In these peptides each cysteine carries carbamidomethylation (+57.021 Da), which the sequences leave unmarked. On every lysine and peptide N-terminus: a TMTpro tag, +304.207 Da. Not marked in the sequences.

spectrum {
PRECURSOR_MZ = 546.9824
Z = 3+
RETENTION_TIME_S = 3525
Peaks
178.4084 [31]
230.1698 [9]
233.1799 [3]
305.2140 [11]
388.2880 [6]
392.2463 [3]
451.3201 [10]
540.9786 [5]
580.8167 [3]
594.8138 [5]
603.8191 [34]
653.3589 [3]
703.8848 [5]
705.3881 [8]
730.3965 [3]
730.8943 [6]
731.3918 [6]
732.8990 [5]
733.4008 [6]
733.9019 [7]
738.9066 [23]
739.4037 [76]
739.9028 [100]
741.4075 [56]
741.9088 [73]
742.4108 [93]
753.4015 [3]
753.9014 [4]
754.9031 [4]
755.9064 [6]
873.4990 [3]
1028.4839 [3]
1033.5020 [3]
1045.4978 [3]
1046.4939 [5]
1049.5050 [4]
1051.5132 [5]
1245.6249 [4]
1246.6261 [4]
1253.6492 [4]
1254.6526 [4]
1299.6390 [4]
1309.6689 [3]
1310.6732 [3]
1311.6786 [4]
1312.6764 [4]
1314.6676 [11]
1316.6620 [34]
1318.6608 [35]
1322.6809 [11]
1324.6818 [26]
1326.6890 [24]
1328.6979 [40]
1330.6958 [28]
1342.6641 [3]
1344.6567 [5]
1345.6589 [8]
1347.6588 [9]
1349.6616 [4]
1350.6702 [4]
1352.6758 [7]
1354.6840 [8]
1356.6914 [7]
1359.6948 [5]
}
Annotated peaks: no assignments
Hits: no confident match

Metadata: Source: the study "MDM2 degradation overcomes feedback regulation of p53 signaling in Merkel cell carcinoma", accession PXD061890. The sample was taken from Homo sapiens. The study tests whether degrading MDM2 (KTX-049, KT-253) activates p53 more potently than inhibiting it (DS-3032) in Merkel cell carcinoma. In this dataset, virus-positive MCC cell lines MKL-1 and WaGa were treated in triplicate with DMSO, KTX-049 or DS-3032 for 1 or 24 h. Their proteomes were profiled by TMT multiplexing, with each run being one fraction of a cell-line plex. Digestion was done with trypsin. Fragment spectra were generated by HCD and measured on Orbitrap Fusion Lumos.